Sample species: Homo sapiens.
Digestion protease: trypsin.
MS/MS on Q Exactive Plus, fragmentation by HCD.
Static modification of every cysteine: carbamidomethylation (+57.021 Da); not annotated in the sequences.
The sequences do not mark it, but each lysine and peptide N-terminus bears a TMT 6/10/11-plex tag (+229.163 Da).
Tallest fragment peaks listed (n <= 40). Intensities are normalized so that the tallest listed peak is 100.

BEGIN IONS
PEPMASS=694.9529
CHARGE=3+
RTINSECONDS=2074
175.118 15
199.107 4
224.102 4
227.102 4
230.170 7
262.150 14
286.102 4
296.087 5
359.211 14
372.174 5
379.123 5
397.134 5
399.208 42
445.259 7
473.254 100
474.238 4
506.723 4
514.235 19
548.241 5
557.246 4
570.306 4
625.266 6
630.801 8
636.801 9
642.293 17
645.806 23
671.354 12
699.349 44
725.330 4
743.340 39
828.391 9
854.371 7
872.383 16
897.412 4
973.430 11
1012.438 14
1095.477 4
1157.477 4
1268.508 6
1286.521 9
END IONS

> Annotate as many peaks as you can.
175.118 (y1 +R); 262.150 (y2 +S); 399.208 (y3 +H); 514.235 (y4 +D); 642.293 (y5 +Q); 743.340 (y6 +T); 372.174 (y6^2); 872.383 (y7 +E); 973.430 (y8 +T); 359.211 (b1 +E); 473.254 (b2 +N); 570.306 (b3 +P); 699.349 (b4 +E); 828.391 (b5 +E); 625.266 (y5-NH3); 725.330 (y6-H2O); 854.371 (y7-H2O); 1157.477 (y10-H3PO4); 1286.521 (y11-H3PO4); 897.412 (b6-H3PO4); 1012.438 (b7-H3PO4); 445.259 (a2); 671.354 (a4); 199.107 (int. PE-CO); 227.102 (int. PE); 230.170 (whole tag)

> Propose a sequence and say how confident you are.
ENPEES[Phospho]DTETQDHSR
Confidence: almost certain, 99%